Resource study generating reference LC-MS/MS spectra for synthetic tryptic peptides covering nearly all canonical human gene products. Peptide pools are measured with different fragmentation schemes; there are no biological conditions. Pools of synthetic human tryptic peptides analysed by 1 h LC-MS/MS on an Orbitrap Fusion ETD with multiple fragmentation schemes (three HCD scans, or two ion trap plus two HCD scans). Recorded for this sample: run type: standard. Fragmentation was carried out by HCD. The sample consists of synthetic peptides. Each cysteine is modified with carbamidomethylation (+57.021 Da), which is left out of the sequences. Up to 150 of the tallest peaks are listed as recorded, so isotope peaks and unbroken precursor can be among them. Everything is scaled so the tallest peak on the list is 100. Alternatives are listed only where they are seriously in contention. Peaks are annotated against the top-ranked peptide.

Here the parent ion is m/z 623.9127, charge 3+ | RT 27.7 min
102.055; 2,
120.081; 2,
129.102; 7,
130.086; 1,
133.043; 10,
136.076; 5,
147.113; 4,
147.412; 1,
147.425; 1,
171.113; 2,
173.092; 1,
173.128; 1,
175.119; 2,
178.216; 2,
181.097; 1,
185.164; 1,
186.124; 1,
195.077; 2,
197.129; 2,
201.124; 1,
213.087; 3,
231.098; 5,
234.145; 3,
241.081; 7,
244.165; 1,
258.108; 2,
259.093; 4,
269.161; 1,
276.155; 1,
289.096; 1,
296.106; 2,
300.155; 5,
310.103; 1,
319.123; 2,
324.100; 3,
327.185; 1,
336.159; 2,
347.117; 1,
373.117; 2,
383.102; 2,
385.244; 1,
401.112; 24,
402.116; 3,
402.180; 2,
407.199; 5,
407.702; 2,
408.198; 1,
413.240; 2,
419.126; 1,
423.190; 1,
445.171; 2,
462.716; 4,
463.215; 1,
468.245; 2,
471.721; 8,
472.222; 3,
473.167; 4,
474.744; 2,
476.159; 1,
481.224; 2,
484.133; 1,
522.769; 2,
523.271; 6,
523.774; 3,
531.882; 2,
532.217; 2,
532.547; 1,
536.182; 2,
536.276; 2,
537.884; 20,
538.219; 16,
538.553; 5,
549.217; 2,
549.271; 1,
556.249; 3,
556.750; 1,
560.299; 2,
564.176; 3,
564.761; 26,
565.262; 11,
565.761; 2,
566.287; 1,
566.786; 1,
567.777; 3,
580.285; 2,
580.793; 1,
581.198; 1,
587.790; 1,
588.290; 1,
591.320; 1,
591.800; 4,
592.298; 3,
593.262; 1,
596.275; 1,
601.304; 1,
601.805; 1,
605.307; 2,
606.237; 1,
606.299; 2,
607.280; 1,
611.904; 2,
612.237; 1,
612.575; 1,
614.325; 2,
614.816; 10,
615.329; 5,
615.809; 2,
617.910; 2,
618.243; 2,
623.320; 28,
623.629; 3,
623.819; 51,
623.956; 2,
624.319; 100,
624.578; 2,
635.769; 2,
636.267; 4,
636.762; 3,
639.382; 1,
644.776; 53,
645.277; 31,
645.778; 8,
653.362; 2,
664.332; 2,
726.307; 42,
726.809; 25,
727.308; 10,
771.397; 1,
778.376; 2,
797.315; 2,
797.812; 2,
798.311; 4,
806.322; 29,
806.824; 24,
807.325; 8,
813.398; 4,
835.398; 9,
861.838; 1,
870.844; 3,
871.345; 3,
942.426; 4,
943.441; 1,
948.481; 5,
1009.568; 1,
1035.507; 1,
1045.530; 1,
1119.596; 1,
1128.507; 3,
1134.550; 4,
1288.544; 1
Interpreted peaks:
- 147.113: y1 +K
- 234.145: y2 +S
- 468.245: y4 +SF
- 653.362: y6 +GK
- 327.185: y6++
- 813.398: y7 +C
- 407.199: y7++
- 942.426: y8 +E
- 471.721: y8++
- 1128.507: y9 +W
- 564.761: y9++
- 1288.544: y10 +C
- 644.776: y10++
- 726.307: y11++ +Y
- 806.322: y12++ +C
- 537.884: y12+++
- 870.844: y13++ +E
- 259.093: b2 +EE
- 419.126: b3 +C
- 129.102: y1-H2O
- 130.086: y1-NH3
- 462.716: y8-H2O++
- 556.249: y9-NH3++
- 635.769: y10-H2O++
- 636.267: y10-NH3++
- 797.315: y12-H2O++
- 797.812: y12-NH3++
- 861.838: y13-H2O++
- 241.081: b2-H2O
- 401.112: b3-H2O
- 564.176: b4-H2O
- 102.055: a1
- 231.098: a2
- 617.910: precursor-H2O+++
- 186.124: GK internal
- 296.106: CY-CO internal
- 319.123: CW-CO internal
- 324.100: CY internal
- 347.117: CW internal
- 476.159: CWE internal
- 484.133: CYC internal
- 120.081: imm(F)
- 133.043: imm(C(cam))
- 136.076: imm(Y)
- 402.116: b3-H2O iso1
- 407.702: y7++ iso1
- 463.215: y8-H2O++ iso1
- 472.222: y8++ iso1
- 538.219: y12+++ iso1
- 538.553: y12+++ iso2
- 556.750: y9-NH3++ iso1
- 565.262: y9++ iso1
- 565.761: y9++ iso2
- 618.243: precursor-H2O+++ iso1
- 645.277: y10++ iso1
- 645.778: y10++ iso2
- 726.809: y11++ iso1
- 727.308: y11++ iso2
- 798.311: y12-NH3++ iso1
- 806.824: y12++ iso1
- 807.325: y12++ iso2
- 871.345: y13++ iso1
Sequence: EECYCWECGKSFSK 99%
PTMs: only the fixed ones; Theoretical neutral mass: 1868.7168 Da; Mass error: -0.3 ppm; Bonds covered: 11 of 13; Neutral mass: 1868.716 Da